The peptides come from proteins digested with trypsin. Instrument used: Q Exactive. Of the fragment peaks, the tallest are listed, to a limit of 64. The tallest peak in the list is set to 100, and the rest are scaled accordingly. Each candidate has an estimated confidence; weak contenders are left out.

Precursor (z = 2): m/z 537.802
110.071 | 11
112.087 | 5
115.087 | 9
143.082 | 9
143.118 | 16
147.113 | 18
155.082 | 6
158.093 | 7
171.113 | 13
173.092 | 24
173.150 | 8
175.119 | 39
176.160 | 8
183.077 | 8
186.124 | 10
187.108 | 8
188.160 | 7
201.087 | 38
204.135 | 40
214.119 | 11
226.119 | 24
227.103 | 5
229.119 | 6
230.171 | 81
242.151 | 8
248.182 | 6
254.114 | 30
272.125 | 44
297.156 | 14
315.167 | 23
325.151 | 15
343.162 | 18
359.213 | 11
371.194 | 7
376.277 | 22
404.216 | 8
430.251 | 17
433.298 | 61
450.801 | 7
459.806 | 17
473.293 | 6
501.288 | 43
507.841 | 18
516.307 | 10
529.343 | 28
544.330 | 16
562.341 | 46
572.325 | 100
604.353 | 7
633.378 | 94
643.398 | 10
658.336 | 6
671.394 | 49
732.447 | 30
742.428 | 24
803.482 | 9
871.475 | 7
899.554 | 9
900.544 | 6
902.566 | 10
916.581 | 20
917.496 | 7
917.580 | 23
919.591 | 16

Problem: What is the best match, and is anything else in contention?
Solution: EAAAVAEGK[+229.1629], confident, 99%

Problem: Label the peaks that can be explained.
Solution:
m/z 173.092: a2
m/z 183.077: b2-H2O
m/z 201.087: b2
m/z 214.119: int(AAA)
m/z 230.171: intact tag
m/z 242.151: int(AAV)
m/z 254.114: b3-H2O
m/z 272.125: b3
m/z 315.167: a4
m/z 325.151: b4-H2O
m/z 343.162: b4
m/z 371.194: int(AVAE)
m/z 376.277: y1
m/z 433.298: y2
m/z 544.330: y3-H2O
m/z 562.341: y3
m/z 633.378: y4
m/z 732.447: y5
m/z 803.482: y6

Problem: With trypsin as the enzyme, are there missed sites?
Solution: Missed sites: 0.